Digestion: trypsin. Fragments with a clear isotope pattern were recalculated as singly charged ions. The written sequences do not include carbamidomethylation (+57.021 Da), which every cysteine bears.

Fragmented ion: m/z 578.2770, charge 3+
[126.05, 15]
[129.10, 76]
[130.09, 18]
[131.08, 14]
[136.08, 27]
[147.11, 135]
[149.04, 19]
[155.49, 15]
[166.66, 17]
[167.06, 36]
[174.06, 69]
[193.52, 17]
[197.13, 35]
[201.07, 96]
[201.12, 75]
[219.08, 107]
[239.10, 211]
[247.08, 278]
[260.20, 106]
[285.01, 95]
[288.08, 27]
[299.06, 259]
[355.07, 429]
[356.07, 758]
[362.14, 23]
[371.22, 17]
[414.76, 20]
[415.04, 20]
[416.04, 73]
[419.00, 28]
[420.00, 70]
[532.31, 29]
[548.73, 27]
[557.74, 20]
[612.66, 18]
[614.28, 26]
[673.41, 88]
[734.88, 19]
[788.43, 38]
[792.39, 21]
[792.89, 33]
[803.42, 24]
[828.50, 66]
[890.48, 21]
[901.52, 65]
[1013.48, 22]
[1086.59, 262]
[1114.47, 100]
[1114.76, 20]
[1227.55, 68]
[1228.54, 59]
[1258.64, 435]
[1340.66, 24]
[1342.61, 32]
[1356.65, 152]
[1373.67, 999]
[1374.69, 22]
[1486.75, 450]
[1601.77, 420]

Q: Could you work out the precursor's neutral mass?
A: 1731.809 Da, where the mass equals 3 times (m/z − 1.00728).

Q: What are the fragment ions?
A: {"y12": 1373.67, "y13": 1486.75, "y11": 1258.64, "y14": 1601.77, "b2": 247.08, "y9": 1086.59, "y12-NH3": 1356.65, "y1": 147.11, "a2": 219.08, "y2": 260.20, "y5": 673.41, "y1-H2O": 129.10, "y7": 901.52, "y6": 788.43, "y14-NH3²⁺": 792.89, "int. N(deam)GD": 288.08, "y14-H2O²⁺": 792.39, "y13-H2O²⁺": 734.88, "y1-NH3": 130.09, "y3-H2O": 371.22}

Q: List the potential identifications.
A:
#1 MDLN(deam)GDGQIDRQELK | very strong

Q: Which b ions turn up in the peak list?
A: b2.

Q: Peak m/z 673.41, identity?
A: What appears at m/z 673.41 is y5, namely the last 5 residues (RQELK), charge 1+.

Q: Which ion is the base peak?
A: Peak m/z 1373.67 -> y12: the last 12 residues (NGDGQIDRQELK), charge 1+.